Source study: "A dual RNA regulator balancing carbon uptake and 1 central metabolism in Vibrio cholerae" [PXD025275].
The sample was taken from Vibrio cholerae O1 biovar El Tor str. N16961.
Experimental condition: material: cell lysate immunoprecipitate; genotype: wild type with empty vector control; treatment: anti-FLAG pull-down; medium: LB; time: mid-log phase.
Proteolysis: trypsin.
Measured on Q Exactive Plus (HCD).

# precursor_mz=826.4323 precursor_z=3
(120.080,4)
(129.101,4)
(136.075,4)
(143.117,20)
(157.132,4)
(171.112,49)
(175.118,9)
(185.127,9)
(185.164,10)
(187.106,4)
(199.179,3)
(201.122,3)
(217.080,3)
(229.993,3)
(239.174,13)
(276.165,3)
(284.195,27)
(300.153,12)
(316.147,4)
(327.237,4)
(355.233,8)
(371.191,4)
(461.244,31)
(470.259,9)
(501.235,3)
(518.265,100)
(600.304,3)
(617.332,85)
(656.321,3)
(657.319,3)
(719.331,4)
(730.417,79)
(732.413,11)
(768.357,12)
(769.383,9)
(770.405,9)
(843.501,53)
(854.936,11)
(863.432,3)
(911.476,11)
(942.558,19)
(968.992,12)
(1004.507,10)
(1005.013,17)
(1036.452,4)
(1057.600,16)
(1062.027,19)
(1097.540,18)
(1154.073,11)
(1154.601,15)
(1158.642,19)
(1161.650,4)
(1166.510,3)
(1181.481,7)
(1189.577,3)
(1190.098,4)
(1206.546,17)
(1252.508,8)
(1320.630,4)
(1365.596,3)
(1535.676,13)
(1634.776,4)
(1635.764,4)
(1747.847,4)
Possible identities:
1) VALADADLSVNDITDVILVGGQTR with a sodium ion in place of a proton (+21.982 Da); the site is not settled 90%
Source protein: Chaperone protein DnaK (dnaK, O34241)
Protein positions: 321-344
Protein's organism: Vibrio cholerae
Fragment ions:
518.27: y5+
617.33: y6+
730.42: y7+
843.50: y8+
171.11: b2+
461.24: y4+
284.20: b3+
143.12: a2+
1062.03: y20++
942.56: y9+
1158.64: y11+
1097.54: y21++
1005.01: y19++ isotope
1206.55: b12+
1057.60: y10+
968.99: y18++
300.15: internal-LAD
911.48: y17++
854.94: y16++
1154.07: y22++
1004.51: y19++
175.12: y1+
185.13: internal-AL
470.26: b5+
355.23: b4+
1747.85: b17+
371.19: internal-ALAD
187.11: internal-SV
1634.78: b16+
157.13: internal-AL-CO
316.15: internal-DLS
327.24: a4+
201.12: internal-LS
217.08: internal-TD
656.32: b7+
501.24: y5-NH3+
600.30: y6-NH3+
276.17: y2+